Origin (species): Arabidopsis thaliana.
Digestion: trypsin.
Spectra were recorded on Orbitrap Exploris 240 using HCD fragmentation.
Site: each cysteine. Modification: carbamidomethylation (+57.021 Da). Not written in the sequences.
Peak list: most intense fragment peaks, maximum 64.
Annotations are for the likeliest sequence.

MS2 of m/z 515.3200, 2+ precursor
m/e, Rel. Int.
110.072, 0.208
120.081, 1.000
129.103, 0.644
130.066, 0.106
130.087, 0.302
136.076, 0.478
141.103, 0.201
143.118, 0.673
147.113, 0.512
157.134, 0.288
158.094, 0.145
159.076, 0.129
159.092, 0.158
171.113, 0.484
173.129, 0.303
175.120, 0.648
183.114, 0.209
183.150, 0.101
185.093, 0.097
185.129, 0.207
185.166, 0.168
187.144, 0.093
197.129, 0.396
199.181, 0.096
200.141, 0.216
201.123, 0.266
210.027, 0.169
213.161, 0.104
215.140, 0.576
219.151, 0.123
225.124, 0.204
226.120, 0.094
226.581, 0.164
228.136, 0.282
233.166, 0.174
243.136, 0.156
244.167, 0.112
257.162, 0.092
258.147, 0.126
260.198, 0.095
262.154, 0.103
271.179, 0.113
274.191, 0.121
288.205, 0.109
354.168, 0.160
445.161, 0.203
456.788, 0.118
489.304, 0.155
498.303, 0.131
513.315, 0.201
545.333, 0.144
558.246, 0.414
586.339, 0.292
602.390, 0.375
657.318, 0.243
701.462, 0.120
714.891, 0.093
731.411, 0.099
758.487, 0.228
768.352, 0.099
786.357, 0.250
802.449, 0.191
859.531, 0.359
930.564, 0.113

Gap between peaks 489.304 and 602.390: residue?
The residue matching the gap of 113.086 is leucine or isoleucine (L/I), residue mass 113.084.

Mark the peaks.
129.103,y1-18
130.087,y1-17
143.118,a2
147.113,y1
171.113,b2
244.167,a3
258.147,internal-TGV
489.304,y5
602.390,y6
701.462,y7
758.487,y8
859.531,y9
930.564,y10

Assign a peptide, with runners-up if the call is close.
VATGVLSGVVK
Confidence: firm

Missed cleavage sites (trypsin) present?
None present.